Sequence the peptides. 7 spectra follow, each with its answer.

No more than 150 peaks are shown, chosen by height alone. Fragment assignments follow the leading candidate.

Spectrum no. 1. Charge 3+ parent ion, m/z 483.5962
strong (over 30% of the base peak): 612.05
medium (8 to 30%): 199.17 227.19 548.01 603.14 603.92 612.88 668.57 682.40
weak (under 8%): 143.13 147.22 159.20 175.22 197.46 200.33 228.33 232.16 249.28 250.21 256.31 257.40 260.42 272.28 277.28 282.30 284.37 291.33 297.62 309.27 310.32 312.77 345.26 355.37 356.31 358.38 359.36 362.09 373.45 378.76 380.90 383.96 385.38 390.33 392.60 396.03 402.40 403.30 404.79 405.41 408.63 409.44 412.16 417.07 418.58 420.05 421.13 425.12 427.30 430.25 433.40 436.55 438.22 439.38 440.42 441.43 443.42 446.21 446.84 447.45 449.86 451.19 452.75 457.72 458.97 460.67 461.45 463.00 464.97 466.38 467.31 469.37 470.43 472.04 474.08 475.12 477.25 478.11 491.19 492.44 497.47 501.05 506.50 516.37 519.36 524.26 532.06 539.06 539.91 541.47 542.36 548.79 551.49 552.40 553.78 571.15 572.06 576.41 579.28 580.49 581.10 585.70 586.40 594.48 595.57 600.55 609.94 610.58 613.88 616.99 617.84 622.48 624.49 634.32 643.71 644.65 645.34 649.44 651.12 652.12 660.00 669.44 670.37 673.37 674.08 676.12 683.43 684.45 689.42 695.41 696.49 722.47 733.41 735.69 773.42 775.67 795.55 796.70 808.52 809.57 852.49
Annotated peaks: y9^2 (548.01); y10^2 +Q (612.05); y11^2 +L (668.57); y11^3 (446.21); b2 +IL (227.19); a2 (199.17); y10-18^2 or y10-17^2 (603.14)
Top candidate: ILQDKEGNIQYK [0.90]
PTMs: none
Calculated monoisotopic mass: 1447.7671 Da

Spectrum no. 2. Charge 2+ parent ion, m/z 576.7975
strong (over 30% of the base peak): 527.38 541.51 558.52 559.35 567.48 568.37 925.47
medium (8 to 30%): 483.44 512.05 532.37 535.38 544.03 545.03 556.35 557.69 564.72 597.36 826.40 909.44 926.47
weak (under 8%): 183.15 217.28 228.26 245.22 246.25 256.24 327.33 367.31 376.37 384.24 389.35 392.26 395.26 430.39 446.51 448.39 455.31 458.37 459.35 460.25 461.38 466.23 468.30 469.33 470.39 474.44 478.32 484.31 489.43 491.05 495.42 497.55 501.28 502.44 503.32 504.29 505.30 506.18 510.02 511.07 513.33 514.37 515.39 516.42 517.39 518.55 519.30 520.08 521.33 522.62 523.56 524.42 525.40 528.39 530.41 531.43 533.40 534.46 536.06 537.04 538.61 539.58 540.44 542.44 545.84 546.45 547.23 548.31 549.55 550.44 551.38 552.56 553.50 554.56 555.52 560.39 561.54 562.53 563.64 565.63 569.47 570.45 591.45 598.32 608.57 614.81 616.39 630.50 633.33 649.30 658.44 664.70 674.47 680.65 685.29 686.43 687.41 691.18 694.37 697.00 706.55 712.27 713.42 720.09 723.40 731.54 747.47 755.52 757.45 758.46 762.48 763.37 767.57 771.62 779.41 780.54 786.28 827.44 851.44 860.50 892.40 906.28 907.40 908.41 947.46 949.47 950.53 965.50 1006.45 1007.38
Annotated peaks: y3 +YGK (367.31); y4 +T (468.30); y5 +E (597.36); y7 +ND (826.40); y8 +V (925.47); y9^2 +K (527.38); b2 +VK (228.26); b3 +V (327.33); b5 +ND (556.35); b8 +ETY (949.47); b9 +G (1006.45); p-18^2 (567.48); y4 iso1 (469.33); y5 iso1 (598.32); y7 iso1 (827.44); y8 iso1 (926.47); b8 iso1 (950.53)
Top candidate: VKVNDETYGK [0.99]
PTMs: none
Calculated monoisotopic mass: 1151.5823 Da

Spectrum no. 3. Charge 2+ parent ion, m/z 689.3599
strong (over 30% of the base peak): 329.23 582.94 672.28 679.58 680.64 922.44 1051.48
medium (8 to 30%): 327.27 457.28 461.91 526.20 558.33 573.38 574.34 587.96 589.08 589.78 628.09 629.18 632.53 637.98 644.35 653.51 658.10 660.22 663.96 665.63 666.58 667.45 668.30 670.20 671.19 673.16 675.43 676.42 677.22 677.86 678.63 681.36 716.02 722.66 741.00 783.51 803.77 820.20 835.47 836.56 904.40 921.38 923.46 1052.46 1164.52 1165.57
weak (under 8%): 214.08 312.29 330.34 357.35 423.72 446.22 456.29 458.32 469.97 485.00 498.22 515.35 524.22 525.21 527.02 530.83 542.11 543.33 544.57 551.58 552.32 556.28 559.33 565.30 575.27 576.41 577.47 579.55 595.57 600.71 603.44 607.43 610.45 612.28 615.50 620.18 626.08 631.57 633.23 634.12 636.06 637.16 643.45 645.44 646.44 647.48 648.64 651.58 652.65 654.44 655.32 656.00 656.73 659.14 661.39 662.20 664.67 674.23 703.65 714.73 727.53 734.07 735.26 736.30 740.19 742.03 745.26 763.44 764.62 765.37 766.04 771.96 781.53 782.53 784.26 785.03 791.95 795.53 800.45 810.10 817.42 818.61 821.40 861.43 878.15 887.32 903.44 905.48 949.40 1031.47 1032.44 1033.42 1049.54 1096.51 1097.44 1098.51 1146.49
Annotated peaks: y3 +PGR (329.23); y4 +K (457.28); y5 +T (558.33); y6 +N (672.28); y7 +Y (835.47); y8 +S (922.44); y8^2 (461.91); y9 +E (1051.48); y10 +L (1164.52); y10^2 (582.94); y11^2 +V (632.53); b3 +NVL (327.27); b4 +E (456.29); b5 +S (543.33); b7 +YN (820.20); b8 +T (921.38); b9 +K (1049.54); y7-18 (817.42); b8-18 (903.44); b9-18 (1031.47); b9-17 (1032.44); b5-17 or y9^2 (526.20); b8-17 or y8-18 (904.40); p-18^2 (680.64); y4 iso1 (458.32); y6 iso1 (673.16); y8 iso1 (923.46); y9 iso1 (1052.46); y10 iso1 (1165.57)
Top candidate: NVLESYNTKPGR [0.99]
PTMs: none
Calculated monoisotopic mass: 1376.7048 Da

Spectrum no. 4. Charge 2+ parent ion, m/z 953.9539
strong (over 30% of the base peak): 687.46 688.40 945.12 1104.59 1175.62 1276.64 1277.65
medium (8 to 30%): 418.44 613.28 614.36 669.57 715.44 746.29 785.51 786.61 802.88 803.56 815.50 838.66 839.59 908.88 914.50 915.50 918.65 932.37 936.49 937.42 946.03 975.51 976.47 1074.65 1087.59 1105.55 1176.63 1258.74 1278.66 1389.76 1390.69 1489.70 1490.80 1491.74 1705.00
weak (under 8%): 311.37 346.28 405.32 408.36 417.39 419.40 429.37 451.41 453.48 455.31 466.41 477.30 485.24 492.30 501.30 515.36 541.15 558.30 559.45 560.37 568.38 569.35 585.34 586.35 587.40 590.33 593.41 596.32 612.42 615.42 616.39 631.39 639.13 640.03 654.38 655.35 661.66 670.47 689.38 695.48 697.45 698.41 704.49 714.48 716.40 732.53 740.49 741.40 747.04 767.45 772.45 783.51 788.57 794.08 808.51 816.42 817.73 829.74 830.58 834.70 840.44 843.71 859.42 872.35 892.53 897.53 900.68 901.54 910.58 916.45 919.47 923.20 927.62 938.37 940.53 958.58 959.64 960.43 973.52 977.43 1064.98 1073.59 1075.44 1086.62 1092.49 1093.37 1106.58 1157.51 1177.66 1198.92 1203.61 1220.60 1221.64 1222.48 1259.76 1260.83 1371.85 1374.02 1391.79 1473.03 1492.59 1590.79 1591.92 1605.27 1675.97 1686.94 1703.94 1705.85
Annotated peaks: y4 (418.44); y6 +GD (590.33); y7 +P (687.46); y8 +K (815.50); y9 +C(+57.02) (975.51); y10 +E (1104.59); y11 +A (1175.62); y12 +T (1276.64); y13 +I (1389.76); y14 +T (1490.80); y15^2 +N (802.88); y16^2 +A (838.66); y17^2 +C(+57.02) (918.65); b6 (631.39); b7 +T (732.53); b8 +A (803.56); b9 +E (932.37); b10 +C(+57.02) (1092.49); b11 +K (1220.60); b14 +PGD (1489.70); b15 +T (1590.79); b16 +I (1703.94); y5-18 (515.36); y10-18 (1086.62); y10-17 (1087.59); y12-18 (1258.74); b5-17 (501.30); b6-18 (613.28); b6-17 (614.36); b7-17 (715.44); b8-18 (785.51); b9-18 (914.50); b9-17 (915.50); b11-17 (1203.61); p-18^2 (945.12); y4 iso1 (419.40); b6-17 iso1 (615.42); y7 iso1 (688.40); b7-17 iso1 (716.40); y8 iso1 (816.42); b9-17 iso1 (916.45); y9 iso1 (976.47); b10 iso1 (1093.37); y10 iso1 (1105.55); y11 iso1 (1176.63); b11 iso1 (1221.64); y12-18 iso1 (1259.76); y12 iso1 (1277.65); y13 iso1 (1390.69); y14 iso1 (1491.74); b15 iso1 (1591.92); b16 iso1 (1705.00)
Top candidate: AC(+57.02)ANTITAEC(+57.02)KPGDTIGK [0.99]
PTMs: carbamidomethylation on C2 and carbamidomethylation on C10
Calculated monoisotopic mass: 1905.8924 Da

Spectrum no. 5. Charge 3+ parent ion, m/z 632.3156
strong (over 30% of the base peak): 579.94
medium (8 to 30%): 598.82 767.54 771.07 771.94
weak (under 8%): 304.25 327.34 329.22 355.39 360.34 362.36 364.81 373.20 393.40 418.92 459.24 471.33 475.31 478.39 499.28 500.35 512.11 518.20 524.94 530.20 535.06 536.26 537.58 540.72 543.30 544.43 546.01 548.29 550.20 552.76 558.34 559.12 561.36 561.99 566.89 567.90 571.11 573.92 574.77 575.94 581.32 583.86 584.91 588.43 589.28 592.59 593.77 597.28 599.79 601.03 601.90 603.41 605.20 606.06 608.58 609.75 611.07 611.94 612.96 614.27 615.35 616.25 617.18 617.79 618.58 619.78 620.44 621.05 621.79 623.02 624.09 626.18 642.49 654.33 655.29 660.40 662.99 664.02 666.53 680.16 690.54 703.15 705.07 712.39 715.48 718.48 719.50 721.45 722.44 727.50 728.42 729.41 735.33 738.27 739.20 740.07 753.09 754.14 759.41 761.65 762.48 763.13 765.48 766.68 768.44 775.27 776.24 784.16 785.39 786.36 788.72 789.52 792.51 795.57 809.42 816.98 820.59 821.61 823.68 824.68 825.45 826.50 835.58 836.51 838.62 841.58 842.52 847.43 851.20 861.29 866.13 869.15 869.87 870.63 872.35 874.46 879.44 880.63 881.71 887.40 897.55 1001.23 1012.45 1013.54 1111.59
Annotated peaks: y9^2 (475.31); y10^2 +V (524.94); y12^2 +M(+15.99)E (662.99); y13^2 +E (727.50); y14^2 +S (771.07); y15^2 +V (820.59); y16^2 +P (869.15); y16^3 (579.94); y17^3 +G (598.82)
Top candidate: TGPVSEM(+15.99)EVLAHEAVGPR [0.99]
PTMs: oxidation on M7
Calculated monoisotopic mass: 1893.9255 Da

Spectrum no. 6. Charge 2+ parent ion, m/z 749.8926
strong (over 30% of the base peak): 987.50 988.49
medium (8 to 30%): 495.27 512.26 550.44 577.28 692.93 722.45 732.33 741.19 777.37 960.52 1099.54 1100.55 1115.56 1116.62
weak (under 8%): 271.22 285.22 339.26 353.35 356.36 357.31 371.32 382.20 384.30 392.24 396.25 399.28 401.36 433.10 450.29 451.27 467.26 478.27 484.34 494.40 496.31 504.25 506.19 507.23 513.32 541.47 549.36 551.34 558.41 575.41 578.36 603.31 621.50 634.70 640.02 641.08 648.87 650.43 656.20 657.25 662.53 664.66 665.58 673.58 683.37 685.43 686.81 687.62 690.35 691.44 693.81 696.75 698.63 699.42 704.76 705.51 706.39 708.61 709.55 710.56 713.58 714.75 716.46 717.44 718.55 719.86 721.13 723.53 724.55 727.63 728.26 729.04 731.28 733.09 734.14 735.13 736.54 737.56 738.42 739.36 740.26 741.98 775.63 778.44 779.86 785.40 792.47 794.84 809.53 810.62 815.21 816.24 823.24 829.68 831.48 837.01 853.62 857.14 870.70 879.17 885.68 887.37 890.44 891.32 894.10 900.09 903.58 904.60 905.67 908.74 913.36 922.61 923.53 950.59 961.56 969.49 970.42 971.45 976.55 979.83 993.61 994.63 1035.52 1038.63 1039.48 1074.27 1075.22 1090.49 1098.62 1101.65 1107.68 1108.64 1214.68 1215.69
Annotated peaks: y4 (506.19); y5 +A (577.28); y6 +L (690.35); y7 +S (777.37); y9 +PI (987.50); y10 +Q (1115.56); b3 +IGN (285.22); b4 +V (384.30); b5 +Q (512.26); b7 +PI (722.45); b9 +SL (922.61); b10 +A (993.61); y9-17 (970.42); y10-17 (1098.62); b5-17 (495.27); b10-17 (976.55); a5 (484.34); p-18^2 (741.19); b5-17 iso1 (496.31); y4 iso1 (507.23); b5 iso1 (513.32); y5 iso1 (578.36); y6 iso1 (691.44); b7 iso1 (723.53); y7 iso1 (778.44); b9 iso1 (923.53); y9-17 iso1 (971.45); y9 iso1 (988.49); b10 iso1 (994.63); y10 iso1 (1116.62)
Top candidate: IGNVQPISLANGC(+57.02)R [0.99]
PTMs: carbamidomethylation on C13
Calculated monoisotopic mass: 1497.7722 Da

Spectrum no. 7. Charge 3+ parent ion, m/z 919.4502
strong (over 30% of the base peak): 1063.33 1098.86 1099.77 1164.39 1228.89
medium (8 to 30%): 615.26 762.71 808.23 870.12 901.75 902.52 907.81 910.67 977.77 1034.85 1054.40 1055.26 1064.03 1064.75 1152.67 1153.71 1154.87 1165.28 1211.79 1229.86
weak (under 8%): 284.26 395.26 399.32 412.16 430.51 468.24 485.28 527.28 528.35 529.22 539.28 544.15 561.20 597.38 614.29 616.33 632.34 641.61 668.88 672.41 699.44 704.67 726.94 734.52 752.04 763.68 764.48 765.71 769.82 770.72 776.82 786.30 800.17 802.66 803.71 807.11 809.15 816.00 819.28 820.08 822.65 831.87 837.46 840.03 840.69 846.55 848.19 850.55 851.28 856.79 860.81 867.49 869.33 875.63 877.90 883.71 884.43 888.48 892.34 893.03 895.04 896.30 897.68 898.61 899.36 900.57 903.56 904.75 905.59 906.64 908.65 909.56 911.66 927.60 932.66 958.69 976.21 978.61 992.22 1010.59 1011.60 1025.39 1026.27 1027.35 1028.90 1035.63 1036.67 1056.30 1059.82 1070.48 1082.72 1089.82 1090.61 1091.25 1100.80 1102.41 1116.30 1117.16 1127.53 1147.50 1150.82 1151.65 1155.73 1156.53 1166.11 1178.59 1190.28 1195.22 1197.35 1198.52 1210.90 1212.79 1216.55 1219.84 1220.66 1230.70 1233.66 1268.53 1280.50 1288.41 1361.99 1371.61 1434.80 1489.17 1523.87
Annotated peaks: y6 (699.44); y9 +TPI (1010.59); y14 (1523.87); y14^2 (762.71); y18^2 (977.77); y19^2 +N (1034.85); y20^2 +G (1063.33); y21^2 +A (1098.86); y22^2 +M (1164.39); y23^2 +E (1228.89); b5 (561.20); b6 +A (632.34); b6-17 (615.26); y20-18^2 or y20-17^2 (1054.40); b6-17 iso1 (616.33)
Top candidate: NGEEMAGNTDTLPIDTSTPIPETKPK [0.99]
PTMs: none
Calculated monoisotopic mass: 2755.3222 Da

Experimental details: Sample species: Magallana gigas. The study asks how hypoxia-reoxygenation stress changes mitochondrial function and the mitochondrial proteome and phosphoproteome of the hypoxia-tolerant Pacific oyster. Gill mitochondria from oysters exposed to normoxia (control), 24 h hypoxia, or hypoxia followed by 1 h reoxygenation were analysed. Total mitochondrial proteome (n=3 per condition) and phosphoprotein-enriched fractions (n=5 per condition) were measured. Digestion protease: trypsin. Expect fragment mass errors of up to 0.5 m/z.